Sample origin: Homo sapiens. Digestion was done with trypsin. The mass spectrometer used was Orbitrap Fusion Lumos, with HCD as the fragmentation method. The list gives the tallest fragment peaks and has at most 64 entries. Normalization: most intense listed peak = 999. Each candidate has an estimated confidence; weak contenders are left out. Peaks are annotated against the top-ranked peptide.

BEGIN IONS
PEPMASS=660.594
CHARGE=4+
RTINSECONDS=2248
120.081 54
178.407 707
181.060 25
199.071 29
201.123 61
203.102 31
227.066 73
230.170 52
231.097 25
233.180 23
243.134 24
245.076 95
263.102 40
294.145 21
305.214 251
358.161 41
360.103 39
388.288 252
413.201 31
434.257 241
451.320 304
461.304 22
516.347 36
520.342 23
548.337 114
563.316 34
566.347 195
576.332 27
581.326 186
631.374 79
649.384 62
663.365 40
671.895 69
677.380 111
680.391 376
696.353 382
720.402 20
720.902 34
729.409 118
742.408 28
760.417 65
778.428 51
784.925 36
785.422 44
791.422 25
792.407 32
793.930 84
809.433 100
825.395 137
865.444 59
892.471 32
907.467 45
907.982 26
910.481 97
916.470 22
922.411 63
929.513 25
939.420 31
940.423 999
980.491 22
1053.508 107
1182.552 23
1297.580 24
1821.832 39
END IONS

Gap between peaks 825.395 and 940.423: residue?
The two peaks differ by 115.028; this matches aspartate (D), residue mass 115.027.

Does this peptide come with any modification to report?
Yes, the following: a TMTpro tag on the N-terminus, a TMTpro tag on K9 and a TMTpro tag on K14.

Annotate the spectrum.
imm(F) (120.081), TE-CO internal (203.102), DE-H2O internal (227.066), TE internal (231.097), LE internal (243.134), DE internal (245.076), FD internal (263.102), intact tag (305.214), EDL internal (358.161), DED internal (360.103), b1 (434.257), y1 (451.320), y2-H2O (548.337), b2-H2O (563.316), y2 (566.347), b2 (581.326), DK(tmtpro)T-H2O internal (631.374), DK(tmtpro)T internal (649.384), y3-NH3 (663.365), y6²⁺ (671.895), EDK(tmtpro) internal (677.380), y3 (680.391), b3 (696.353), y7-H2O²⁺ (720.402), y7-NH3²⁺ (720.902), y7²⁺ (729.409), EDK(tmtpro)T internal (778.428), y8-H2O²⁺ (784.925), y8-NH3²⁺ (785.422), y4-H2O (791.422), y4-NH3 (792.407), y8²⁺ (793.930), y4 (809.433), b4 (825.395), b9²⁺ (865.444), y5-H2O (892.471), y10²⁺ (907.982), y5 (910.481), b5-H2O (922.411), b5 (940.423), b11²⁺ (980.491), b6 (1053.508), b7 (1182.552), b8 (1297.580)

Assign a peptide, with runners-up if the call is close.
(tmtpro)-EFDEDLEDK(tmtpro)TENDK(tmtpro)
P(correct): 99%
Next best: none in contention

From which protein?
Neuronal-specific septin-3 (SEPTIN3, Q9UH03), residues 240 to 253.